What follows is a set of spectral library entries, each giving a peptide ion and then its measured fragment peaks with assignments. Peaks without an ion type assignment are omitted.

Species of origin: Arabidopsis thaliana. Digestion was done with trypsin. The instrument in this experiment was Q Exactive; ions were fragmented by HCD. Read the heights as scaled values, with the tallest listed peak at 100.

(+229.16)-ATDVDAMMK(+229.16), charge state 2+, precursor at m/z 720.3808
230.169: 100 [tag ion]
273.212: 16 [a1]
301.205: 23 [b1]
376.274: 28 [y1]
402.251: 9 [b2]
507.318: 20 [y2]
517.279: 61 [b3]
616.351: 8 [b4]
638.355: 14 [y3]
709.389: 42 [y4]
711.377: 8 [prec-H2O^2]
731.376: 55 [b5]
802.411: 28 [b6]
824.418: 15 [y5]
923.485: 19 [y6]
933.450: 17 [b7]
1064.497: 9 [b8]
1139.553: 12 [y8]
Probability: 99%